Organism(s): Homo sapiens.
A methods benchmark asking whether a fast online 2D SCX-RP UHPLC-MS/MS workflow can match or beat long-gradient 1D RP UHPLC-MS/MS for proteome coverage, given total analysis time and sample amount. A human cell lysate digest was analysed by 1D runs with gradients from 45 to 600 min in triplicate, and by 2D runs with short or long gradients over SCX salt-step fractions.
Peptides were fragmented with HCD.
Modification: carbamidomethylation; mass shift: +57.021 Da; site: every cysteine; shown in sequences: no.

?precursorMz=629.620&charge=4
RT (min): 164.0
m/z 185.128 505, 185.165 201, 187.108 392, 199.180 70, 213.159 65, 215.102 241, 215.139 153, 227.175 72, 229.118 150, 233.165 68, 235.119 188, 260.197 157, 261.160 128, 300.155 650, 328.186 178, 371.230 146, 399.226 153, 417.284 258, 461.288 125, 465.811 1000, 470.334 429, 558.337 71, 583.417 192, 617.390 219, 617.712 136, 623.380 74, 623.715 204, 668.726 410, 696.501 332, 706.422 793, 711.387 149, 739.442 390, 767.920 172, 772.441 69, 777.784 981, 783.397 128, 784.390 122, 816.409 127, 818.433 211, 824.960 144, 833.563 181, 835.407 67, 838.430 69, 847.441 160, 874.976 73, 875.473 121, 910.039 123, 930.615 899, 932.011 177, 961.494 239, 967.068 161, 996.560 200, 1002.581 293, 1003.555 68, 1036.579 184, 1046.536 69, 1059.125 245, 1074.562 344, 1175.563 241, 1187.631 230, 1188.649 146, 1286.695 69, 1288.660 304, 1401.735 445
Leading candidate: ALDVLANVYRDELLPHILPLLK
Match probability: 99%
Mods: none
Monoisotopic mass: 2514.4574 Da
Protein's organism: Homo sapiens
Explained peaks: 185.13 [b2]; 185.17 [internal VL-CO]; 187.11 [internal DV-CO]; 199.18 [internal LL-CO]; 213.16 [internal VL]; 215.10 [internal DV]; 227.18 [internal LL]; 229.12 [internal LD]; 235.12 [internal PH]; 260.20 [y2]; 300.16 [b3]; 328.19 [internal LDV]; 371.23 [a4]; 399.23 [b4]; 417.28 [y7 2+]; 461.29 [internal LLPH]; 465.81 [y8 2+]; 470.33 [y4]; 558.34 [internal PHILP]; 583.42 [y5]; 668.73 [y17 3+]; 696.50 [y6]; 706.42 [y18 3+]; 739.44 [y19 3+]; 777.78 [y20 3+]; 833.56 [y7]; 910.04 [y15 2+]; 930.62 [y8]; 967.07 [y16 2+]; 1002.58 [y17 2+]; 1059.13 [y18 2+]